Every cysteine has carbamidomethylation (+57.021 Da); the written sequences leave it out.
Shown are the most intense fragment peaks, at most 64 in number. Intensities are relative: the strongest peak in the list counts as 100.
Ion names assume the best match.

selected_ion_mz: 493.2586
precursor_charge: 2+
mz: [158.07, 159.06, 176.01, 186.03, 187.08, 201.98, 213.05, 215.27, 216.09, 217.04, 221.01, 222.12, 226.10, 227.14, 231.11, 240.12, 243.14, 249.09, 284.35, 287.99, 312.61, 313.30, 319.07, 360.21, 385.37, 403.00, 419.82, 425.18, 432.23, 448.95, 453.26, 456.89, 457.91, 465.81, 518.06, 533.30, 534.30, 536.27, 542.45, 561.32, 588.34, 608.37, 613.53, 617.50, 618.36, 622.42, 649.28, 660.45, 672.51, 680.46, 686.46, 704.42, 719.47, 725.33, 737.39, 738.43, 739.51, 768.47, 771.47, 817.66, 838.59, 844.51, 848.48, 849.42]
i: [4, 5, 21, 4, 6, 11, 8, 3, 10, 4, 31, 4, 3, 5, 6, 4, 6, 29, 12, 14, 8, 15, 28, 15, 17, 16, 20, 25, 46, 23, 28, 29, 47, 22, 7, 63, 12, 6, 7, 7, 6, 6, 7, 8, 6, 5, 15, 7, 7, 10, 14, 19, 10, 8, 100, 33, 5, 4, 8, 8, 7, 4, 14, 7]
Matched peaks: y3 +SGR 319.07 | y4 +I 432.23 | y5 +T 533.30 | y6 +F 680.46 | y7 +G 737.39 | y8^2+ +T 419.82 | b2 +FT 249.09 | b4 +GF 453.26 | y1-17 158.07 | b2-18 231.11 | b5-18 536.27 | b6-18 649.28 | a2 221.01 | a4 425.18 | y5 M+1 534.30 | y7 M+1 738.43
Candidates:
* FTGFTISGR: secure
Elemental formula: C45H68N12O13; Theoretical neutral mass: 984.5029 Da; Intensity explained: 48%; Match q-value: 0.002; Precursor neutral mass: 984.503 Da

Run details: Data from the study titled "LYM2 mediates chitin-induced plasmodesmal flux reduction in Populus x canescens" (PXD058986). Sample: Populus tremula x Populus alba. Sample details: strain: INRA 717-1B4; material: leaf; extract: chitin bead affinity pull-down, SDS-PAGE gel slice in-gel tryptic digest. Cleavage enzyme: trypsin. The instrument used was LTQ Orbitrap Velos. Fragment masses are of low resolution, good to about 0.5 m/z.